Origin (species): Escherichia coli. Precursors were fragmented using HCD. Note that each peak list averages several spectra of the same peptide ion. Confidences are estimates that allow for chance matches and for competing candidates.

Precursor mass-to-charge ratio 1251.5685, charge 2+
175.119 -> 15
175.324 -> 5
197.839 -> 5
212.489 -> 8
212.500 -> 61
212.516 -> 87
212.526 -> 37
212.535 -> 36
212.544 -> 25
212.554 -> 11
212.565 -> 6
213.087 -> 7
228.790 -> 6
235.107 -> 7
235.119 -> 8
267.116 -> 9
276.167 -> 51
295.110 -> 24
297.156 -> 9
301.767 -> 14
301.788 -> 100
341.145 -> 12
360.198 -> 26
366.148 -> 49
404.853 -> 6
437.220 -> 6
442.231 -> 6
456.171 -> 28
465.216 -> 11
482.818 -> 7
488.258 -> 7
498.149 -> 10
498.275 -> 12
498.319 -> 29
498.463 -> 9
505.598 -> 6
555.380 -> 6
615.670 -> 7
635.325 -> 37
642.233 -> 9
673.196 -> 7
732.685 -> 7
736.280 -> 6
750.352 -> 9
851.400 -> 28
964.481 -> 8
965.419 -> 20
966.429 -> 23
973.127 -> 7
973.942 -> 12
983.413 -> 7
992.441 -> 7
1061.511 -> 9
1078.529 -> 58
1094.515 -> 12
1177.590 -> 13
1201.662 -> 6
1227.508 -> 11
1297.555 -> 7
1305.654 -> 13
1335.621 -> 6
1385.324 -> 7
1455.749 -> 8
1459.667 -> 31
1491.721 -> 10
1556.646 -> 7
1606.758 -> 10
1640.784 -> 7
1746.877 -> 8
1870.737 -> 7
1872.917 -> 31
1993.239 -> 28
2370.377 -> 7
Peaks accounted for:
- 175.12: y1 +R
- 360.20: y3 +GQ
- 488.26: y4 +Q
- 635.33: y5 +F
- 750.35: y6 +D
- 851.40: y7 +T
- 964.48: y8 +L
- 1078.53: y9 +N
- 1177.59: y10 +V
- 1305.65: y11 +Q
- 1491.72: y13 +GE
- 1606.76: y14 +D
- 973.94: y17++ +PDQ
- 276.17: b2 +KF
- 1061.51: y9-NH3
- 965.42: y17-NH3++
- 341.15: internal-PDQ
- 456.17: internal-PDQD
- 642.23: internal-PDQDGE
Proposed peptide: KFS(ph)LPDQDGEQVNLTDFQGQR
Certainty: 0.99
Other contenders: none close
Mods: phosphorylation on S3 | Elemental formula: C104H161N30O40P | Cleavages seen: 14 of 20 | Protein's organism: Escherichia coli